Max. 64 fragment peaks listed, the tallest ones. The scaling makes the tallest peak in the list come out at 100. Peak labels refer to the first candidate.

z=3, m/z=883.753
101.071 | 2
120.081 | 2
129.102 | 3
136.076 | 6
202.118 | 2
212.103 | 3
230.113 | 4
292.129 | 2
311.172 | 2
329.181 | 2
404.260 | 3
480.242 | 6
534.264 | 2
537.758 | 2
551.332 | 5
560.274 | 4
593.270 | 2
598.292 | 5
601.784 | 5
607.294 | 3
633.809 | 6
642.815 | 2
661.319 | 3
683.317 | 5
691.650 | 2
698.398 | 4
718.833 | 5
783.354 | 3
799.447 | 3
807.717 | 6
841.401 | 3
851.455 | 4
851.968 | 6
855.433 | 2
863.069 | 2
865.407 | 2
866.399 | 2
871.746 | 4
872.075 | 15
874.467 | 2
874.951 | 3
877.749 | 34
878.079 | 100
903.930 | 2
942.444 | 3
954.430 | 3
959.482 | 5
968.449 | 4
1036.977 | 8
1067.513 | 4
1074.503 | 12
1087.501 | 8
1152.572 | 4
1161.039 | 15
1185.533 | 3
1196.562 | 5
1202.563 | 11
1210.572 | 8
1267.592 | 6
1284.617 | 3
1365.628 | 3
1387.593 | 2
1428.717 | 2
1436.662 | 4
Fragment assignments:
y3	404.260
y4	551.332
y5	698.398
y6	799.447
y7	959.482
y7^2+	480.242
y8	1074.503
y8^2+	537.758
y9	1202.563
y9^2+	601.784
y10	1365.628
y10^2+	683.317
y11	1436.662
y11^2+	718.833
y12^2+	783.354
y14^2+	903.930
y15^2+	968.449
y16^2+	1036.977
y17^2+	1087.501
y18^2+	1161.039
y19^2+	1210.572
b2	230.113
b3	329.181
b10^2+	607.294
b11	1284.617
b11^2+	642.815
y1-H2O	129.102
y7-NH3	942.444
y9-NH3	1185.533
y9-NH3^2+	593.270
b2-H2O	212.103
b3-H2O	311.172
b5-NH3	560.274
b8-NH3	954.430
b9-NH3	1067.513
b9-NH3^2+	534.264
b10-NH3	1196.562
b10-H2O^2+	598.292
b11-NH3	1267.592
b11-H2O^2+	633.809
a1	101.071
a2	202.118
prec-H2O^3+	877.749
prec-NH3^3+	878.079
int(YQ)	292.129
immonium F	120.081
immonium Y	136.076
Putative peptide: QTVFTHEQLEAYQDC[+57.0215]TFFTRK [firm]
Monoisotopic mass: 2648.2329 Da
Explained intensity: 84%
Precursor neutral mass: 2648.237 Da
Order not shown by the fragments: Q1-T2, Q8-L9, T19-K21

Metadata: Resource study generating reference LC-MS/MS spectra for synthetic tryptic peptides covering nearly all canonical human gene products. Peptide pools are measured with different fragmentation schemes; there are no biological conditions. Recorded for this sample: run type: standard. Fragmented using HCD. No biological sample was used; the peptides were synthesised.